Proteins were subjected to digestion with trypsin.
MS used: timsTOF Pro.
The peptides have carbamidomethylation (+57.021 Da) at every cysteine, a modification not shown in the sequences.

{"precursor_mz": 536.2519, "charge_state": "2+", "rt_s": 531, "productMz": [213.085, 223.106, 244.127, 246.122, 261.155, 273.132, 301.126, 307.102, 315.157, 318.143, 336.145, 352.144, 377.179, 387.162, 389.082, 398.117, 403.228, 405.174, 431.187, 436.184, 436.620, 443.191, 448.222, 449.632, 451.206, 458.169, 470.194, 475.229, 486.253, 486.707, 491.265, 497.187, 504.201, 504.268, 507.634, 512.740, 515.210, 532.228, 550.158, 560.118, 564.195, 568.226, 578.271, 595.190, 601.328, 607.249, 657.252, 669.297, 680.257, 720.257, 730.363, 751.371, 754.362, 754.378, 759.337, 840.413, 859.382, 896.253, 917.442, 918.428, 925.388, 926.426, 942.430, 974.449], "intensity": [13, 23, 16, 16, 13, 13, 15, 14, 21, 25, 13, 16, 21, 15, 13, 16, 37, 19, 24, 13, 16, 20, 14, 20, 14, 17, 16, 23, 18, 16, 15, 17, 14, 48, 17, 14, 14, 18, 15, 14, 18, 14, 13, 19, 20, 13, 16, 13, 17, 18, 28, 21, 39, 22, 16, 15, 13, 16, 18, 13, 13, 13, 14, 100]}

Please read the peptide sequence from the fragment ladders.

With m/z 536.2519 and charge 2+, the precursor has a neutral mass of 1070.489 Da.

y-ion ladder, read starting at the C-terminus, from H2O plus a proton (19.018):
y2 261.155: +242.137 = a gap (could be E + L/I, or K + N, in either order)
y4 403.228: +142.073 = a mass that would fit A + A
y5 504.268: +101.040 = T
y7 754.378: +250.110 = a gap (could be S + Y, in either order)
y8 917.442: +163.064 = Y
y9 974.449: +57.007 = G
Interval from the last y ion to the full peptide (MH+): 97.05 = P

In the b series, reading runs from the N-terminus and begins at a proton (1.007):
b(n) 318.143: +317.136 = a gap (could be M + W, in either order)
b(n) 405.174: +87.031 = S
b(n) 568.226: +163.052 = Y
b(n) 925.388: +357.162 = residues not identified by this step
From the last b ion to the whole peptide (MH+, less water): 128.10 = K

The complement of y 261.155 lies 114.04 from b 925.388: N

These steps get as far as PGYSYT(142.073 Da)NK, leaving the gaps open.

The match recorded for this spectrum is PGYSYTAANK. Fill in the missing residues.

142.073 = AA (calculated 142.074)
Total: 1070.503 Da calculated, 1070.489 Da from the precursor.

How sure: very strong
Peaks accounted for: 244.13 y(2)-NH3 | 261.16 y(2) | 318.14 b(3) | 377.18 a(4) | 387.16 b(4)-H2O | 403.23 y(4) | 405.17 b(4) | 504.27 y(5) | 515.21 internal YSYT | 568.23 b(5) | 669.30 b(6) | 754.38 y(7) | 917.44 y(8) | 925.39 b(9) | 974.45 y(9)